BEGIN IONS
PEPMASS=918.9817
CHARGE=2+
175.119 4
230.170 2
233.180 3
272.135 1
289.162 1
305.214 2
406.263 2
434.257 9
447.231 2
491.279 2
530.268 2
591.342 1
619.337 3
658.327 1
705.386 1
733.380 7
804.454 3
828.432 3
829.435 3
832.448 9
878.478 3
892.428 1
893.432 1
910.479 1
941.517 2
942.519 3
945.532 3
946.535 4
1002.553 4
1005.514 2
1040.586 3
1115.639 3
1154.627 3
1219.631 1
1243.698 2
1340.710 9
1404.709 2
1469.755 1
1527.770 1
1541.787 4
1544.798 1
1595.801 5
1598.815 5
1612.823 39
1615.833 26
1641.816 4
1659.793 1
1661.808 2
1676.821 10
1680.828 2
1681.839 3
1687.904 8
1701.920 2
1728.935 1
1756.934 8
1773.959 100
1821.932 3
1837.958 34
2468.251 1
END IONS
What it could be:
  (tmtpro)-EGQNVIGLQM(ox)GTNR	confident, 99%
Matched intensity: 20% | Cleavages seen: 12 of 13 | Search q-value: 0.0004 | Taxon: Python bivittatus | Precursor neutral mass: 1835.949 Da | Order not shown by the fragments: G11-T12
Annotation: y1 at 175.119, y2-NH3 at 272.135, y2 at 289.162, whole tag at 305.214, a1 at 406.263, b1 at 434.257, y4 at 447.231, b2 at 491.279, y5-CH4SO at 530.268, a3 at 591.342, b3 at 619.337, y6-CH4SO at 658.327, a4 at 705.386, b4 at 733.380, a5 at 804.454, y8-CH4SO at 828.432, b5 at 832.448, y8 at 892.428, y9-CH4SO at 941.517, b6 at 945.532, b7 at 1002.553, y9 at 1005.514, y10-CH4SO at 1040.586, b8 at 1115.639, y11-CH4SO at 1154.627, b9 at 1243.698

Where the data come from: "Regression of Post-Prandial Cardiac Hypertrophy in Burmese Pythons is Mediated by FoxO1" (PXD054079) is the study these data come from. Source species: Python bivittatus. The sample: material: heart ventricle tissue; mixed: pooled feeding timepoints (TMT multiplex). The proteins had been digested by trypsin. The instrument used was Q Exactive HF-X. Where isotope peaks gave a fragment's charge, it was converted to its singly charged m/z.